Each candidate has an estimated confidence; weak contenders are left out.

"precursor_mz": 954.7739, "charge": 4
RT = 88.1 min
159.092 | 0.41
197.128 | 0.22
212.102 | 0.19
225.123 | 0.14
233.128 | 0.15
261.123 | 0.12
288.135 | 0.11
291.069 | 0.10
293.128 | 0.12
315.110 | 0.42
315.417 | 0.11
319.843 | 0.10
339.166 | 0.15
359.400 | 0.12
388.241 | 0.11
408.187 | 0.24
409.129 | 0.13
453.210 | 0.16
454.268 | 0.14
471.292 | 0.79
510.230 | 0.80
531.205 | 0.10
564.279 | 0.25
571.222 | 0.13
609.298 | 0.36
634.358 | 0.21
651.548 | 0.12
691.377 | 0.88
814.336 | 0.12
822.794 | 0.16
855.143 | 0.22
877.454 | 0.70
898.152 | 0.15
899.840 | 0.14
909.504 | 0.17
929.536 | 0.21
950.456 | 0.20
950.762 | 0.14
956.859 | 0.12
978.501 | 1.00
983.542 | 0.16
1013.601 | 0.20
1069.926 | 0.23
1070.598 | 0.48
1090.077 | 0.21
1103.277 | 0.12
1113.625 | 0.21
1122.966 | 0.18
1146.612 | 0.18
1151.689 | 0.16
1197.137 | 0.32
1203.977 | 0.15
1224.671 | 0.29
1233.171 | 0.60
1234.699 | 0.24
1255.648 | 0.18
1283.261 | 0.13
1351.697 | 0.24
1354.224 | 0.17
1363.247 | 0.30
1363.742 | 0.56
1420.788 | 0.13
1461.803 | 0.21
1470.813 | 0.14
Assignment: [Gln->pyro-Glu]-QINNGVFIKLNKATINMLRIAEPYITWGYPNLK
Assignment confidence: 99%
Mods: cyclisation to pyroglutamate on the N-terminus | Formula: C178H279N45O46S | Monoisotopic mass: 3815.0597 Da | Mass error: +1.8 ppm | Share of listed intensity explained: 58% | Backbone bonds with an ion: 16 of 32 | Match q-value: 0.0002 | Source protein: Large ribosomal subunit protein uL30 (RpL7, P32100) | Residues: 119-151 | Measured neutral mass: 3815.066 Da | Order taken from the database: Q1-I2, F7-N11, K12-A13, N16-E22, P23-Y24, P30-K33
Labelled peaks: Imm-W (159.092) | a2 (197.128) | PN internal (212.102) | b2 (225.123) | PY-CO internal (233.128) | PY internal (261.123) | TW internal (288.135) | b3 (339.166) | b4 (453.210) | y4-NH3 (454.268) | y4 (471.292) | b5 (510.230) | YITW internal (564.279) | b6 (609.298) | y5 (634.358) | y6 (691.377) | y7 (877.454) | y8 (978.501) | y27+++ (1069.926) | y18++ (1090.077) | y19++ (1146.612) | y20++ (1197.137) | b11 (1224.671) | y11 (1351.697) | b24++ (1363.247) | b24++ isotope (1363.742) | b26-NH3++ (1461.803)

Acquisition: Derived from Drosophila melanogaster. Recorded for this sample: material: ovary; extract: streptavidin-enriched biotinylated peptides. Digestion of the proteins employed trypsin. The peptide ions were fragmented by HCD; the mass spectrometer was Orbitrap Eclipse.